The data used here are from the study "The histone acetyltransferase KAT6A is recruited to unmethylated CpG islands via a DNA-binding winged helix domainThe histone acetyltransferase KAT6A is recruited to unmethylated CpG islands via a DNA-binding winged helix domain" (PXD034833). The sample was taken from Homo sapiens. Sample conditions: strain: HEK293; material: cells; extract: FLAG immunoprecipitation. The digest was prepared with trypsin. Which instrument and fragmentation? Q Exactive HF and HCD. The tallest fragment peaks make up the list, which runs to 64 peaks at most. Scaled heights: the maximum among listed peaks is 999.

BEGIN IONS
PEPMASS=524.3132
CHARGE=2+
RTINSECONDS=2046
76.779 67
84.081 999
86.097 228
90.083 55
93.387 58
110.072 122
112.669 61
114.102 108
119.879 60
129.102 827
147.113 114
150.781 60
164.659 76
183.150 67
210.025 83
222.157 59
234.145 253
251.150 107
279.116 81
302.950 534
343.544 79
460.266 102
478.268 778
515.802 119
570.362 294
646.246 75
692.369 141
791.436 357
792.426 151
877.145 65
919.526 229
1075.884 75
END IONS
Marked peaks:
* 147.11 = y1 +K
* 234.15 = y2 +S
* 478.27 = y4 +PF
* 692.37 = y6 +VD
* 791.44 = y7 +V
* 919.53 = y8 +K
* 460.27 = y8^2
* 570.36 = b5
* 129.10 = y1-18
* 515.80 = precursor-17^2
* 84.08 = Imm-K-17
Top hit: KKVVDPFSK, probability 99%
Mods: none; Elemental formula: C49H82N12O13; Theoretical neutral mass: 1046.6124 Da; Mass error: -0.6 ppm; Explained intensity: 65%; Bonds covered: 6 of 8; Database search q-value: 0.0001; Source protein: Small ribosomal subunit protein eS1 (RPS3A, P61247); Protein positions: 19-27; Organism: Homo sapiens; Order not shown by the fragments: V4-D5, P6-F7